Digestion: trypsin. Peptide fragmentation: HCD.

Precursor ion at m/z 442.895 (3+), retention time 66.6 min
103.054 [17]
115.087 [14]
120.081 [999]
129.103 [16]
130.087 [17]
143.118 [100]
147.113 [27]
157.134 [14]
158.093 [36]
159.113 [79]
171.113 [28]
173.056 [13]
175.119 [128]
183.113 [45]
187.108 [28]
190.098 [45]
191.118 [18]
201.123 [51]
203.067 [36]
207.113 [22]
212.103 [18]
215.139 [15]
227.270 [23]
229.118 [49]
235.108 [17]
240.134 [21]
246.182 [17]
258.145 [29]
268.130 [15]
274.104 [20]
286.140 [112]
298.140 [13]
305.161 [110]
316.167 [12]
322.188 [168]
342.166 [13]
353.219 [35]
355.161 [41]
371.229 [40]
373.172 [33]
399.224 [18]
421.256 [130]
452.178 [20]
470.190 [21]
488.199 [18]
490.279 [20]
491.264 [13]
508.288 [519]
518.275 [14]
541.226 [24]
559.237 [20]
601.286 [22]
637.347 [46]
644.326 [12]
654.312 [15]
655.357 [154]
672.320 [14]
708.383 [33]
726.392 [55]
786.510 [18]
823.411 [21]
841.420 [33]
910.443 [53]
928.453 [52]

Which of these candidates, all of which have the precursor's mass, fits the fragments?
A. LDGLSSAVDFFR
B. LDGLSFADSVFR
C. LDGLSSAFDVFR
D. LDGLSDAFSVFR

The answer is LDGLSDAFSVFR, option D.

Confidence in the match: high, 99%
Matched peaks:
- y1, 175.119
- y2, 322.188
- y3, 421.256
- y4, 508.288
- y5, 655.357
- y6, 726.392
- y7, 841.420
- y8, 928.453
- b2, 229.118
- b3, 286.140
- b4, 399.224
- b6, 601.286
- b7, 672.320
- y1-NH3, 158.093
- y2-NH3, 305.161
- y4-H2O, 490.279
- y4-NH3, 491.264
- y5-H2O, 637.347
- y6-H2O, 708.383
- y7-H2O, 823.411
- y8-H2O, 910.443
- b3-H2O, 268.130
- b7-H2O, 654.312
- a2, 201.123
- a3, 258.145
- a4, 371.229
- a7, 644.326
- GL-CO internal, 143.118
- SV-CO internal, 159.113
- GL internal, 171.113
- DG internal, 173.056
- SV internal, 187.108
- SD internal, 203.067
- FS-CO internal, 207.113
- FS internal, 235.108
- SDA internal, 274.104
- DGLS internal, 373.172
- Imm-F, 120.081